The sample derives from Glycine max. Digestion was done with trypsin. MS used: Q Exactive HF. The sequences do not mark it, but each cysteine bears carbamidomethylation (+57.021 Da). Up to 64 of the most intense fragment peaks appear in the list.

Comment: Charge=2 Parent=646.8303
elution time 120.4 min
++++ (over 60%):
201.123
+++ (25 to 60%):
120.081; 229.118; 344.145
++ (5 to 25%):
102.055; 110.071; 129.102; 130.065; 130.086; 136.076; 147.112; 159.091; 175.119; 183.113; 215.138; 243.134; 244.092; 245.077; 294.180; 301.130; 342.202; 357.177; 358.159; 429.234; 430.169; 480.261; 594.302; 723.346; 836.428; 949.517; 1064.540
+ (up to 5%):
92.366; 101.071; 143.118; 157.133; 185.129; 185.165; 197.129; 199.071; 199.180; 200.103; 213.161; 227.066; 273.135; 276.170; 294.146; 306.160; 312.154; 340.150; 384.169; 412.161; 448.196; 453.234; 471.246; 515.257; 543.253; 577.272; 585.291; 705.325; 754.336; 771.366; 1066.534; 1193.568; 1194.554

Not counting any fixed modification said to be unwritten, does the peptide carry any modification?
No, there is none to report.

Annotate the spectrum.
{"y1": 147.112, "y2": 294.180, "y3": 480.261, "y4": 594.302, "y5": 723.346, "y6": 836.428, "y7": 949.517, "y8": 1064.540, "b2": 229.118, "b3": 344.145, "y1-H2O": 129.102, "y1-NH3": 130.086, "y2-H2O": 276.170, "y4-NH3": 577.272, "a2": 201.123, "int LE-CO": 215.138, "int ED-H2O": 227.066, "int LE": 243.134, "int EN": 244.092, "int ED": 245.077, "int NW-CO": 273.135, "int NW": 301.130, "int EDI-H2O": 340.150, "int DIL": 342.202, "int LEN": 357.177, "int EDI": 358.159, "int ENW-H2O": 412.161, "int ENW": 430.169, "int NWF": 448.196, "int EDIL": 471.246, "int LENW": 543.253, "immonium E": 102.055, "immonium F": 120.081, "immonium W": 159.091}

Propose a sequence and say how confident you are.
VEDILENWFK
Posterior probability: 0.99

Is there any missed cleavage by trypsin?
None were missed.

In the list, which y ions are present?
y1, y2, y3, y4, y5, y6, y7 and y8.

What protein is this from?
Uncharacterized protein (GLYMA_18G234300, A0A0R0FDI4), residues 90 to 99 (not unique: other genes encoding it, 2).

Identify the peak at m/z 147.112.
The peak at m/z 147.112 is the ion y1, which here means the last residue (K), charge 1+.